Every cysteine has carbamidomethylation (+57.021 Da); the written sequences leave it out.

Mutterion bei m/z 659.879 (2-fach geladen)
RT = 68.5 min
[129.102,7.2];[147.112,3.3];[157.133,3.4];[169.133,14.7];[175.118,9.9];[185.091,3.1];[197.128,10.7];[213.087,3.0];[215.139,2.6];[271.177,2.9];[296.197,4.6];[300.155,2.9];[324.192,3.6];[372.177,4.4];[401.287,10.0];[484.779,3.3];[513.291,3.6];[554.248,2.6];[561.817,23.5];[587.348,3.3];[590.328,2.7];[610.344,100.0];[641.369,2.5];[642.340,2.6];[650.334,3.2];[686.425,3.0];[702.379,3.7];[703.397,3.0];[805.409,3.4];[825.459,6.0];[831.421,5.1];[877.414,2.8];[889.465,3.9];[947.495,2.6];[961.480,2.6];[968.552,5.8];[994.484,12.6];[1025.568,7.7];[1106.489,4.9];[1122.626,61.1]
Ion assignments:
* 169.133 = a(2)
* 175.118 = y(1)
* 197.128 = b(2)
* 300.155 = int(EVA)
* 484.779 = y(9)^2
* 513.291 = y(10)^2
* 561.817 = y(11)^2
* 610.344 = y(12)^2
* 686.425 = y(6)
* 968.552 = y(9)
* 1025.568 = y(10)
* 1122.626 = y(11)
Peptide matches: {"VPPGPGQIEVAVR": "very strong, 99%"}
Modified residues: none
Theoretical neutral mass: 1317.7405 Da
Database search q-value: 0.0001
Source protein: Phthioceranic/hydroxyphthioceranic acid synthase (pks2, P9WQE9)
Position in protein: 1449-1461
Protein's organism: Mycobacterium tuberculosis
Order not fixed by the main ion series: P5-Q7, I8-V12

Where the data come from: Sample organism: Mycobacterium tuberculosis H37Rv. Digestion protease: trypsin. Spectra were acquired on Orbitrap Eclipse.